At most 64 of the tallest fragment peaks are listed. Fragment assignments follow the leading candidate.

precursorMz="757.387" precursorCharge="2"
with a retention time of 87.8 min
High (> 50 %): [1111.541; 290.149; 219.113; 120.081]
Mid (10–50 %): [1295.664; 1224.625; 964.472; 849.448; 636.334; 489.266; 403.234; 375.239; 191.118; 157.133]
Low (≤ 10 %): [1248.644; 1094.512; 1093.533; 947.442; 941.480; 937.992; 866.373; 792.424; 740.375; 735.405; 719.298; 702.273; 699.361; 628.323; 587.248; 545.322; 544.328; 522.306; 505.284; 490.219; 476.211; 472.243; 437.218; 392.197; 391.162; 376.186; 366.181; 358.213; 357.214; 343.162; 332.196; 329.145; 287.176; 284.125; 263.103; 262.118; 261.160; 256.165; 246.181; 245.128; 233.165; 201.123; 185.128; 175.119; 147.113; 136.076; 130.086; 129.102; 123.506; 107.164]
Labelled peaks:
- y1, 147.113
- y2, 246.181
- y4, 489.266
- y5, 636.334
- y6, 735.405
- y7, 792.424
- y8, 849.448
- y9, 964.472
- y10, 1111.541
- y11, 1224.625
- y12, 1295.664
- b2, 219.113
- b3, 290.149
- b4, 403.234
- y1-H2O, 129.102
- y1-NH3, 130.086
- y3-H2O, 357.214
- y4-NH3, 472.243
- y9-NH3, 947.442
- y10-H2O, 1093.533
- y10-NH3, 1094.512
- a2, 191.118
- a4, 375.239
- internal-AL-CO, 157.133
- internal-AL, 185.128
- internal-LF-CO, 233.165
- internal-AAL, 256.165
- internal-LF, 261.160
- internal-FN, 262.118
- internal-FD, 263.103
- internal-DGGV, 329.145
- internal-ALF, 332.196
- internal-NEV, 343.162
- internal-LFD, 376.186
- internal-FNE, 391.162
- imm. F, 120.081
Likeliest peptide: FAALFDGGVFNEVK, 99%
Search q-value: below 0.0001 | Protein match: Acetyl-coenzyme A carboxylase carboxyl transferase subunit beta (accD, A1B3I5) | Location: 63-76 | Organism: Paracoccus denitrificans

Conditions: The sample analysed here came from Paracoccus denitrificans SD1. Conditions of this sample: material: cells. Proteolytic enzyme: trypsin. Run on Orbitrap Exploris 480, fragmented with HCD.